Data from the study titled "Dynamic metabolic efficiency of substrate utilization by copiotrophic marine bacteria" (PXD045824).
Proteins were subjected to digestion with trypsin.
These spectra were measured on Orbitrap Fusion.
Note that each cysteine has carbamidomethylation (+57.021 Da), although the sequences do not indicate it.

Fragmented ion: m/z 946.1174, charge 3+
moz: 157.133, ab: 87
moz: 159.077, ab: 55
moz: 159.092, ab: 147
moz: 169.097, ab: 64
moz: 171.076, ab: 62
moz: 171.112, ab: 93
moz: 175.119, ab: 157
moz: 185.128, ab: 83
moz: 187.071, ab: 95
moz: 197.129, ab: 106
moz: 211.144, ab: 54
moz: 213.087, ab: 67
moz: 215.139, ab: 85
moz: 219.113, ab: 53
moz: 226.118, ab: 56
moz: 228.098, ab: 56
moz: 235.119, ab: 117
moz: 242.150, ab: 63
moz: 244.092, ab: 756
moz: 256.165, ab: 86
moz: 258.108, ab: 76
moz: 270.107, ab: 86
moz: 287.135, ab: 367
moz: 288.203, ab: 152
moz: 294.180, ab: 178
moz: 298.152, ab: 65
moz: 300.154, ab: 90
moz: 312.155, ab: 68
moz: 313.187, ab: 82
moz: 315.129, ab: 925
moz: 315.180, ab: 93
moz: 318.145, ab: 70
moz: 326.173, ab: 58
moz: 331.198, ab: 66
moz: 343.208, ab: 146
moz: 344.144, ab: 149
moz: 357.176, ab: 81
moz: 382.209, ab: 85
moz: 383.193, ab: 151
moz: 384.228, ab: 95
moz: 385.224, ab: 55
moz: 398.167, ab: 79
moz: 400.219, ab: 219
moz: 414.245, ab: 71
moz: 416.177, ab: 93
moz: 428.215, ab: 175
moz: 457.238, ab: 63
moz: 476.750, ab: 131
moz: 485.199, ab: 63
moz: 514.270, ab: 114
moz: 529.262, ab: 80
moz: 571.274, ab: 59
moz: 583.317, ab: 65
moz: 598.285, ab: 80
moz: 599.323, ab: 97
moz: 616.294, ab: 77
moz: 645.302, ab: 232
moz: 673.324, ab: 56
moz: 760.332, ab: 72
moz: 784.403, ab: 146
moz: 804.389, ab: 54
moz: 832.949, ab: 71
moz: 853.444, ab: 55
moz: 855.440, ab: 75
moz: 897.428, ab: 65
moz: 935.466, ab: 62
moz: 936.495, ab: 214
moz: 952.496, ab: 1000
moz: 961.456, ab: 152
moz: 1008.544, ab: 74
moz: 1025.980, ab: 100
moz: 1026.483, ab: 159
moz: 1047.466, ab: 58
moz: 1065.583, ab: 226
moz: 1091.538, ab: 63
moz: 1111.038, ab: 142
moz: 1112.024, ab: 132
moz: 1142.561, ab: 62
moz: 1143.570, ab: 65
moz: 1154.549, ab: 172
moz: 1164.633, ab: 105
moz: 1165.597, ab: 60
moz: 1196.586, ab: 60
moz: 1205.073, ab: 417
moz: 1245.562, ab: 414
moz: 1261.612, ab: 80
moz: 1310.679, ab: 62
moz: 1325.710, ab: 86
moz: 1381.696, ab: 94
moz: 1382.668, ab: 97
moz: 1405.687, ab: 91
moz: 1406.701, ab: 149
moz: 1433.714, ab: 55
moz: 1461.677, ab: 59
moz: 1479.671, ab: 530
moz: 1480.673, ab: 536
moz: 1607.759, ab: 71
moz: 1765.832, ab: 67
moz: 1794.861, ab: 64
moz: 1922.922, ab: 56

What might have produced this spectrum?
GADAITSGIEGAWKPHPTTWDMGYFK (confidence 99%)

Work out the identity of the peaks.
| m/z | ion |
|---|---|
| 159.092 | imm(W) |
| 244.092 | b3 |
| 258.108 | internal ADA |
| 287.135 | a4 |
| 294.180 | y2 |
| 300.154 | internal DAI |
| 315.129 | b4 |
| 357.176 | internal GIEG |
| 400.219 | a5 |
| 428.215 | b5 |
| 457.238 | y3 |
| 514.270 | y4 |
| 529.262 | b6 |
| 598.285 | b7-H2O |
| 616.294 | b7 |
| 645.302 | y5 |
| 673.324 | b8 |
| 760.332 | y6 |
| 804.389 | y13++ |
| 897.428 | y14++ |
| 961.456 | y16++ |
| 1025.980 | y17++ |
| 1026.483 | y17++ isotope |
| 1047.466 | y8 |
| 1111.038 | y19++ |
| 1154.549 | y20++ |
| 1205.073 | y21++ |
| 1245.562 | y10 |
| 1261.612 | y22++ |
| 1461.677 | y12-H2O |
| 1479.671 | y12 |
| 1480.673 | y12 isotope |
| 1607.759 | y13 |

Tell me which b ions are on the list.
b3, b4, b5, b6, b7 and b8.

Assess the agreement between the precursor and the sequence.
Referenced to the computed m/z of 946.1182, the error is -0.8 ppm.

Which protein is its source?
Catalase-peroxidase (katG, Q5LLG6, Ruegeria pomeroyi), residues 306 to 331.

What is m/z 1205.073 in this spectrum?
That's y21++ at m/z 1205.073, in other words the last 21 residues (TSGIEGAWKPHPTTWDMGYFK), charge 2+.